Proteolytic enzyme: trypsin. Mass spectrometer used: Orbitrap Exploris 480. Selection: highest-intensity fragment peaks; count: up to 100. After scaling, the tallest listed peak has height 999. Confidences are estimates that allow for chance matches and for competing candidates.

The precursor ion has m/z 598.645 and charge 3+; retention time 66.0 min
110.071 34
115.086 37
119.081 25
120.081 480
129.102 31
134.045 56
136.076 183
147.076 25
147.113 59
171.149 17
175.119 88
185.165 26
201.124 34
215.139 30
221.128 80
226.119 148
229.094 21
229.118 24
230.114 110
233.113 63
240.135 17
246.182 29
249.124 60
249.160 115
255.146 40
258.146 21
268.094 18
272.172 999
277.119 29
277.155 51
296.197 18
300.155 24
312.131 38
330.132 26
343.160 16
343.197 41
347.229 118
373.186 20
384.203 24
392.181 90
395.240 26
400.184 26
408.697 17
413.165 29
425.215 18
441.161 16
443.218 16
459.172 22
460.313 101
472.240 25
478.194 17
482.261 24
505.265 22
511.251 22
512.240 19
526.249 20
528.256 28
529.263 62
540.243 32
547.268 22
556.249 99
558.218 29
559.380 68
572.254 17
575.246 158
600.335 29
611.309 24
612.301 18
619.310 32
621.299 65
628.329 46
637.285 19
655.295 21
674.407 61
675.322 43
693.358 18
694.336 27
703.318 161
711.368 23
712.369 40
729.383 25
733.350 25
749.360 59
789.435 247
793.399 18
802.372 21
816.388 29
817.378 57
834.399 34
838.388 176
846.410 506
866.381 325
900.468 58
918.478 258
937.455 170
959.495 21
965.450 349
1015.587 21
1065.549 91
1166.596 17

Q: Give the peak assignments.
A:
147.113,y1
246.182,y2
347.229,y3
460.313,y4
559.380,y5
674.407,y6
789.435,y7
918.478,y8
1065.549,y9
1166.596,y10
230.114,b2
343.197,b3
472.240,b4
529.263,b5
628.329,b6
729.383,b7
129.102,y1-H2O
900.468,y8-H2O
511.251,b5-H2O
512.240,b5-NH3
611.309,b6-NH3
711.368,b7-H2O
600.335,a6
240.135,internal GVT-H2O
258.146,internal GVT
300.155,internal LEG
330.132,internal DDV
459.172,internal EDDV
120.081,immonium F

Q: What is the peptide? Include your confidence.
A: TQLEGVTFEDDVLTVK - 99%

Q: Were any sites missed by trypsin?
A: None were missed.

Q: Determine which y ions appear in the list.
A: y1, y2, y3, y4, y5, y6, y7, y8, y9 and y10.